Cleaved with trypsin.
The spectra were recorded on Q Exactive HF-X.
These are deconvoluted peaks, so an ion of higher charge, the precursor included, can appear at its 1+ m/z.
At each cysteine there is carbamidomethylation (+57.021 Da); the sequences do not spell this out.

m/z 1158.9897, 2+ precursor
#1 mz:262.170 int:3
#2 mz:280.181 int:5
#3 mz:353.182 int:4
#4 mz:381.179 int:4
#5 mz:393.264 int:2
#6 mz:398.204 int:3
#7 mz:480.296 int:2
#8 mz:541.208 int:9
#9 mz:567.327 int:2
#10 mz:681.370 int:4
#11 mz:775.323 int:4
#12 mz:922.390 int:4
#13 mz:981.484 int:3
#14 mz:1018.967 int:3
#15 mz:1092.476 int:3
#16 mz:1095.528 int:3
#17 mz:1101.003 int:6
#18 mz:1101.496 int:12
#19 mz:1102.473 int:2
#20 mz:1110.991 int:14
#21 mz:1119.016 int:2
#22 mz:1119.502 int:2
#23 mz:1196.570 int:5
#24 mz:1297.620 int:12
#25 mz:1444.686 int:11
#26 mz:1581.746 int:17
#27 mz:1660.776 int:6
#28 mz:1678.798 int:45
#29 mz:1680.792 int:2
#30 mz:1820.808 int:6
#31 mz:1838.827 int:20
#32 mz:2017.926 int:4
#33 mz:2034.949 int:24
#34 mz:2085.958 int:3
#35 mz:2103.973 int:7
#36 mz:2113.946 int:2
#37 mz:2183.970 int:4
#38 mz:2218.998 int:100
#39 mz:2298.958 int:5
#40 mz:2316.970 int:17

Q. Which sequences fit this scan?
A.
#1 DS[Phospho]PVCPHFTTNGNENSSIEK[Label:2H(4)] - 99%

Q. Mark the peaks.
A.
| m/z | ion |
|---|---|
| 262.17 | y2-H2O |
| 280.18 | y2 |
| 381.18 | b4-H3PO4 |
| 393.26 | y3 |
| 480.30 | y4 |
| 541.21 | b5-H3PO4 |
| 567.33 | y5 |
| 681.37 | y6 |
| 775.32 | b7-H3PO4 |
| 922.39 | b8-H3PO4 |
| 981.48 | y9 |
| 1092.48 | y19-H2O^2 |
| 1095.53 | y10 |
| 1196.57 | y11 |
| 1297.62 | y12 |
| 1444.69 | y13 |
| 1581.75 | y14 |
| 1660.78 | y15-H2O |
| 1678.80 | y15 |
| 1820.81 | y16-H2O |
| 1838.83 | y16 |
| 2017.93 | y18-NH3 |
| 2034.95 | y18 |
| 2103.97 | y19-H3PO4 |
| 2316.97 | prec |

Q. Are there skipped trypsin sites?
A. The peptide contains none.